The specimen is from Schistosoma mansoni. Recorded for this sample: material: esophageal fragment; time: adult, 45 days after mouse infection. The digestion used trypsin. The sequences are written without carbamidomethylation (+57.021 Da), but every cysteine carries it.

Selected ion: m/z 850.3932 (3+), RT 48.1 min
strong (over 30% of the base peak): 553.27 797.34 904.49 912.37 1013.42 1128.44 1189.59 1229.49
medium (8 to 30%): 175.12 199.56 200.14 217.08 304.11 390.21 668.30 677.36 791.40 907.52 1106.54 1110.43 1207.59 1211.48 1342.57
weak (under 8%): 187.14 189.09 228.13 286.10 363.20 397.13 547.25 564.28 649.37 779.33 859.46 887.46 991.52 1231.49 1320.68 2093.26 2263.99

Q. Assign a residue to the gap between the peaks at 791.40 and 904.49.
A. The distance between the peaks is 113.09, which fits the residue mass of leucine or isoleucine (L/I), 113.08.

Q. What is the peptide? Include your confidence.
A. KAYSNINLSDTLTDTDEDYSQR
ID confidence: 99%

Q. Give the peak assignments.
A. 175.12 y1; 189.09 internal DT-CO; 200.14 b2; 217.08 internal DT; 228.13 internal NI; 286.10 internal SDT-H2O; 304.11 internal SDT; 363.20 b3; 390.21 y3; 547.25 b5-NH3; 553.27 y4; 564.28 b5; 649.37 a6; 668.30 y5; 677.36 b6; 779.33 y6-H2O; 791.40 b7; 797.34 y6; 887.46 b8-NH3; 904.49 b8; 912.37 y7; 991.52 b9; 1013.42 y8; 1106.54 b10; 1110.43 y9-H2O; 1128.44 y9; 1189.59 b11-H2O; 1207.59 b11; 1211.48 y10-H2O; 1229.49 y10; 1320.68 b12; 1342.57 y11

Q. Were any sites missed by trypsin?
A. The missed-cleavage count is 1, with no cut after K1.

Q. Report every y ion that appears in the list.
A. y1, y3, y4, y5, y6, y7, y8, y9, y10 and y11.

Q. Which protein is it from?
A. Arrestin_C domain-containing protein (A0A3Q0KKE8), residues 45 to 66.